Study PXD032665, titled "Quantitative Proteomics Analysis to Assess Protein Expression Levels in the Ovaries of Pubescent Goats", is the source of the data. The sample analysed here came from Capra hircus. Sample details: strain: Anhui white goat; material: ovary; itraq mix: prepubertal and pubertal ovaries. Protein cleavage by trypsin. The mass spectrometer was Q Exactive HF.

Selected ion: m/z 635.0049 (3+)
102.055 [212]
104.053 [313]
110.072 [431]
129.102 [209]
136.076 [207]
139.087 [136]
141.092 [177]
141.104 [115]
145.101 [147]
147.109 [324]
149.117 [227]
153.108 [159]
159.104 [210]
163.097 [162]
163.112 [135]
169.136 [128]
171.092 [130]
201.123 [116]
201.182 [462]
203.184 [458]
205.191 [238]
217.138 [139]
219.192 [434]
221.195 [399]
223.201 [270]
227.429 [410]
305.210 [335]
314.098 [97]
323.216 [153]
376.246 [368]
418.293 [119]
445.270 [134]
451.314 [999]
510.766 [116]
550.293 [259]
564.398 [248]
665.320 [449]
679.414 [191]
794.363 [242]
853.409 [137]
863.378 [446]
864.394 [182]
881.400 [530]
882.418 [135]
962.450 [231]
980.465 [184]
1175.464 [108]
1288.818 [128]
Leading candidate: [+304.2054]-AC[+71.0371]DESVLMDLK[+304.2054] [90%]
Mods: an iTRAQ 8-plex tag on the N-terminus, propionamide on C2 and an iTRAQ 8-plex tag on K11
Theoretical neutral mass: 1902.0052 Da
Share of listed intensity explained: 41%
Cleavages seen: 9 of 10
Protein: Probable ATP-dependent RNA helicase DDX41 (DDX41, A0A8C2NS30)
Position in protein: 539-549
Taxon: Capra hircus
Neutral mass: 1901.993 Da
Annotated peaks: 102.055 (imm(E)), 104.053 (imm(M)), 305.210 (intact tag), 376.246 (b1), 451.314 (y1), 550.293 (b2), 564.398 (y2), 665.320 (b3), 679.414 (y3), 794.363 (b4), 863.378 (b5-H2O), 881.400 (b5), 962.450 (b6-H2O), 980.465 (b6)